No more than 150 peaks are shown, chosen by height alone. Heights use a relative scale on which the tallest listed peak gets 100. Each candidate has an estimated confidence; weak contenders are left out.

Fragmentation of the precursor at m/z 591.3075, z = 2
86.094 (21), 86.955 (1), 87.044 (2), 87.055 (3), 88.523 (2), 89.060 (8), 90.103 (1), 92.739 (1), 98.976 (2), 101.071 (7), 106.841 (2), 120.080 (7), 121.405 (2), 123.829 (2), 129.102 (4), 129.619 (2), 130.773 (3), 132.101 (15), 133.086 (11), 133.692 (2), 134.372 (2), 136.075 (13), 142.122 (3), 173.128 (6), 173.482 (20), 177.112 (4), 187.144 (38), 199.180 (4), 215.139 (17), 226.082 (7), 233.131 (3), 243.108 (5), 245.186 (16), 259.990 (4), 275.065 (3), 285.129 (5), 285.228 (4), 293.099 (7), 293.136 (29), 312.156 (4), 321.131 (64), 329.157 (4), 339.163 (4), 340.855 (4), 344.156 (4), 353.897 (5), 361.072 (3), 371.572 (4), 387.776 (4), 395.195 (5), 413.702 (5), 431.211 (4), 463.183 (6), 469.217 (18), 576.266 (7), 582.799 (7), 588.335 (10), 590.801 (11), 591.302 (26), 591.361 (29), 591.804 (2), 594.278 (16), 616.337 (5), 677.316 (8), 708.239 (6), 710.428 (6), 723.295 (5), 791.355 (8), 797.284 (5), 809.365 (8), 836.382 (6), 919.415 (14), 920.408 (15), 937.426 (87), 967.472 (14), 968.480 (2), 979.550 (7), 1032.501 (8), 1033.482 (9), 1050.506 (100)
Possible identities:
1) TLTDYTNQLL (0.99)
Modifications: none
Chemical formula: C52H84N12O19
Monoisotopic mass: 1180.5976 Da
Precursor mass error: +2.4 ppm
Explained intensity: 57%
Bonds covered: 6 of 9
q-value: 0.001
Organism: Homo sapiens
Order not shown by the fragments: T1-L2, T3-D4, T6-N7
Assignments: 132.101 (y1+) | 245.186 (y2+) | 588.335 (y5+) | 967.472 (y8+) | 215.139 (b2+) | 431.211 (b4+) | 594.278 (b5+) | 809.365 (b7+) | 937.426 (b8+) | 1050.506 (b9+) | 576.266 (b5-H2O+) | 677.316 (b6-H2O+) | 791.355 (b7-H2O+) | 919.415 (b8-H2O+) | 920.408 (b8-NH3+) | 1032.501 (b9-H2O+) | 1033.482 (b9-NH3+) | 187.144 (a2+) | 582.799 (precursor-NH3++) | 591.302 (precursor++) | 243.108 (internal NQ) | 344.156 (internal TNQ) | 86.094 (L/I immonium) | 87.055 (N immonium) | 101.071 (Q immonium) | 136.075 (Y immonium) | 591.804 (precursor++ isotope) | 968.480 (y8+ isotope)

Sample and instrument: This one is from Homo sapiens. Conditions of this sample: run type: fraction series; strain: SK-N-MC expressing HLA-A*02:01; material: cells; health: Ewing sarcoma; treatment: untreated; extract: HLA class I peptides (bb7.2 immunoprecipitation); fraction: 3. Was there a digestion step? No, the peptides were measured without protease treatment. MS/MS acquired on Orbitrap Fusion.